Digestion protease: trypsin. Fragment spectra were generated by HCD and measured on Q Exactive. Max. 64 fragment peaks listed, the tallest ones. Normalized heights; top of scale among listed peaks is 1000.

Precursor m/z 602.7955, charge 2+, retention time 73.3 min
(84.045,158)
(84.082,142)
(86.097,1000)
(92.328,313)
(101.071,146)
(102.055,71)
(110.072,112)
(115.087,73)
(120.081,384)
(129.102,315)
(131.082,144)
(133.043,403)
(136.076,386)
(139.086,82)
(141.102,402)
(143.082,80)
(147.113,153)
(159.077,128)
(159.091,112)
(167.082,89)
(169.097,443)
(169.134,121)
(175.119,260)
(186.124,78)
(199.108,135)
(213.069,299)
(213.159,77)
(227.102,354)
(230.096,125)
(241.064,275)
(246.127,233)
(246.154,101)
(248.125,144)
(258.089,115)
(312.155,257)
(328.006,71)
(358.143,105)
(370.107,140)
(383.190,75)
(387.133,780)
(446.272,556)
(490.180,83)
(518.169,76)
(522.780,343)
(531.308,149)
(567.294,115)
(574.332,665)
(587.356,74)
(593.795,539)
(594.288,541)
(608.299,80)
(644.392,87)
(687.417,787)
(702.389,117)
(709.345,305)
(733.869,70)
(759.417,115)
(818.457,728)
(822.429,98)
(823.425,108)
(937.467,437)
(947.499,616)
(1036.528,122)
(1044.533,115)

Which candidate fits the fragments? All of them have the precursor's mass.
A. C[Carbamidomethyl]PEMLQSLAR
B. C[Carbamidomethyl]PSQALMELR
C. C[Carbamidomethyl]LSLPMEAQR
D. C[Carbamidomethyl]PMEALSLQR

Candidate A. b and y ions with a match: 12 for A, 5 for B, 3 for C and 7 for D.

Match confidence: secure
Fragment annotation: {"86.097": "imm(L/I)", "687.417": "y6", "387.133": "b3", "818.457": "y7", "574.332": "y5", "947.499": "y8", "446.272": "y4", "594.288": "parent-17^2", "593.795": "parent-18^2", "133.043": "a1", "227.102": "int(PE)", "522.780": "y9^2", "175.119": "y1", "84.045": "imm(E-18)", "101.071": "imm(Q)", "199.108": "int(PE-28)", "230.096": "a2", "258.089": "b2", "1044.533": "y9", "358.143": "int(PEM)", "246.154": "y2", "490.180": "a4", "518.169": "b4", "102.055": "imm(E)"}